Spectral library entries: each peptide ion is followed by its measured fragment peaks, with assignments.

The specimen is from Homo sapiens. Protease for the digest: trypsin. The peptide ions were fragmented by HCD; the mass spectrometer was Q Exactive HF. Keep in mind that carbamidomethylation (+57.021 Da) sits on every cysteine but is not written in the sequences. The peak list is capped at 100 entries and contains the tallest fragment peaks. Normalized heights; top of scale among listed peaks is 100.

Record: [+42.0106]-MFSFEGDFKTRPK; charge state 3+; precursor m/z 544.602
120.081 100 imm(F)
129.102 71 y1-H2O
130.066 7
134.993 23
136.076 24
136.956 7
136.990 10
146.064 18 a1
147.113 7 y1
158.093 10
159.093 8
174.058 10 b1
175.119 15
185.167 10
186.088 13
200.140 14
207.113 27
215.140 9
217.096 8
228.135 10
240.136 16
278.277 8
302.943 76
329.306 9
331.209 12
340.857 10
350.158 9
400.258 11
400.763 12
430.267 24
448.499 9
474.762 17 y8(2+)
483.774 8
487.287 10
500.301 14
536.321 17
537.474 8
554.288 9
558.336 27
584.827 9
592.840 14
593.343 27
596.340 13
612.823 19 y10(2+)
627.331 8
649.883 12
650.698 52
656.341 28 y11(2+)
671.418 21
672.430 23
688.398 10
729.879 23 y12(2+)
774.405 20
775.398 22
799.525 10
873.470 20
874.468 24
912.204 8
928.554 21
948.515 11
999.596 12
1077.571 14 y9
Probability correct: 99%

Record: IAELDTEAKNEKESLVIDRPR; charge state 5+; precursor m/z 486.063
173.092 59 int. AE-CO
173.129 13 int. SL-CO
185.129 26 b2
197.129 22
201.087 54 int. AE
201.124 15 int. SL
203.103 11
214.640 46 y3(2+)
217.137 14
225.124 10
229.118 10 int. LD
256.154 16
272.172 13 y2
295.343 11
302.940 40
302.983 17
314.171 11 b3
328.116 11
359.204 31
378.234 9 y6(2+)
414.244 9
414.482 9
415.249 11
442.231 9
458.273 29
468.036 13
472.011 22
478.287 13 y8(2+)
511.300 28
528.633 10 y13(3+)
529.299 25
542.812 20 y9(2+)
543.310 26 y9(2+) 13C
552.310 43 y14(3+)
556.796 62
557.044 36
570.309 8
579.051 16
579.307 10
586.327 12
589.322 33
595.325 21 y15(3+)
600.344 18
604.323 8
606.850 16 y10(2+)
607.364 13
609.992 14
623.008 12
629.008 77 y16(3+)
656.012 12
661.353 18
667.354 100 y17(3+)
699.378 23
705.046 85 y18(3+)
706.034 13
708.382 11
715.374 15
728.395 46 y12(2+)
742.397 18
748.060 10 y19(3+)
748.731 13
792.445 24 y13(2+)
827.964 22 y14(2+)
828.465 29 y14(2+) 13C
843.402 10 b8
844.408 16
883.457 10
892.490 11 y15(2+)
Probability correct: 99%

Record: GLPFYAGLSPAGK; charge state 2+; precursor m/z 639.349
109.805 7
120.081 32 imm(F)
129.103 15 y1-H2O
133.193 7
136.076 14 imm(Y)
143.118 23 a2
175.426 7
204.133 10 y2
213.930 7
216.671 48
217.133 100 int. PF-CO
245.128 66 int. PF
302.954 38
372.223 48 y4
397.190 7
408.189 26 int. PFY
459.253 20 y5
479.224 7 int. PFYA
554.294 32 y11(2+)
629.362 46 y7
630.352 8 precursor-H2O(2+)
700.397 57 y8
863.462 74 y9
902.408 6
1009.695 6
1010.528 26 y10
1011.514 10
1107.575 9 y11
1108.575 10 y11 13C
Probability correct: 99%